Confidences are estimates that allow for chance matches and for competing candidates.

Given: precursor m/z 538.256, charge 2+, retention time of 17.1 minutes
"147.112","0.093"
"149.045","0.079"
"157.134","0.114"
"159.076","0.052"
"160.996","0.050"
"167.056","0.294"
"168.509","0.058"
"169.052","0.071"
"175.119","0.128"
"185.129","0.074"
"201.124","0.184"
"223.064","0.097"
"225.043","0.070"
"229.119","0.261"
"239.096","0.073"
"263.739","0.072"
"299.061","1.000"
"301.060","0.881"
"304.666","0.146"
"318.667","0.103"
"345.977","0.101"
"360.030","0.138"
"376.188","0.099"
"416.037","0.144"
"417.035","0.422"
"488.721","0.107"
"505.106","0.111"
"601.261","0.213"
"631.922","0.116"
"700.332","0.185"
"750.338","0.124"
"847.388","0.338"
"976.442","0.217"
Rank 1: VEFVHDSDK
ID confidence: very strong, 99%
Other contenders: -
Elemental formula: C47H70N12O17; Calculated mass: 1074.4982 Da; Cleavages seen: 5 of 8; Taxon: Arabidopsis thaliana
Peak identities: y7 847.39, b2 229.12, y8 976.44, y5 601.26, y6 700.33, a2 201.12, y8^2+ 488.72, b3 376.19, y1 147.11

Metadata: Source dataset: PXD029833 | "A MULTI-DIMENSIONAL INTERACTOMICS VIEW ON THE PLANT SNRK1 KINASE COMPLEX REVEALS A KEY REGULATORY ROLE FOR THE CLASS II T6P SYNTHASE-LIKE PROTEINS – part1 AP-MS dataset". organism=Arabidopsis thaliana. Enzyme: trypsin.